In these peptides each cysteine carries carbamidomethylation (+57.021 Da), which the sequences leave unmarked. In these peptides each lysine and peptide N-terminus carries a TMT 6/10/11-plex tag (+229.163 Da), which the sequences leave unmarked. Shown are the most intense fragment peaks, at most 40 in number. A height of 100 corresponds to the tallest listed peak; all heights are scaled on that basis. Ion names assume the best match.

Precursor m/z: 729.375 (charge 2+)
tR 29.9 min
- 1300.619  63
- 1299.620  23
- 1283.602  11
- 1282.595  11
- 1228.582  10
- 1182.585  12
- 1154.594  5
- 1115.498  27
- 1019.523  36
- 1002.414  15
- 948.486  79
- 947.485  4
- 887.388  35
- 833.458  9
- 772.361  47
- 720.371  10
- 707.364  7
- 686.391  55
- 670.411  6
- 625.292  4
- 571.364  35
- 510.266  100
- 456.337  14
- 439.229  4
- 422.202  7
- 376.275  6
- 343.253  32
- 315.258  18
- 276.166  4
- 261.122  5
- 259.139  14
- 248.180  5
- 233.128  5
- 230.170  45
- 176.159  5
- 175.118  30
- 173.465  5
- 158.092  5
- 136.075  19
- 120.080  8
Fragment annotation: 175.12 is y1 +R | 276.17 is y2 +T | 439.23 is y3 +Y | 510.27 is y4 +A | 625.29 is y5 +D | 772.36 is y6 +F | 887.39 is y7 +D | 1002.41 is y8 +D | 1115.50 is y9 +L | 343.25 is b1 +L | 456.34 is b2 +L | 571.36 is b3 +D | 686.39 is b4 +D | 833.46 is b5 +F | 948.49 is b6 +D | 1019.52 is b7 +A | 1182.59 is b8 +Y | 158.09 is y1-NH3 | 259.14 is y2-NH3 | 422.20 is y3-NH3 | 315.26 is a1 | 1154.59 is a8 | 720.37 is precursor-H2O^2 | 120.08 is immonium F | 136.08 is immonium Y | 230.17 is tag ion
Possible peptides:
#1 LLDDFDAYTR (confident)
Mods: only the fixed ones; Monoisotopic mass: 1456.7401 Da; Intensity explained: 80%; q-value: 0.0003; Measured neutral mass: 1456.735 Da

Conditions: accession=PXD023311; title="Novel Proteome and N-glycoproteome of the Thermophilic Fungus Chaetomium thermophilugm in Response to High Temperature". The sample was obtained from Thermochaetoides thermophila. The sample: strain: CGMCC 3.17990; material: mycelium; medium: CCM medium; time: 3 days growth; temperature: 30, 50 and 55 °C mixed in one TMT set; fraction: 12. Proteins were cut into peptides with trypsin. Setup: Q Exactive Plus, HCD.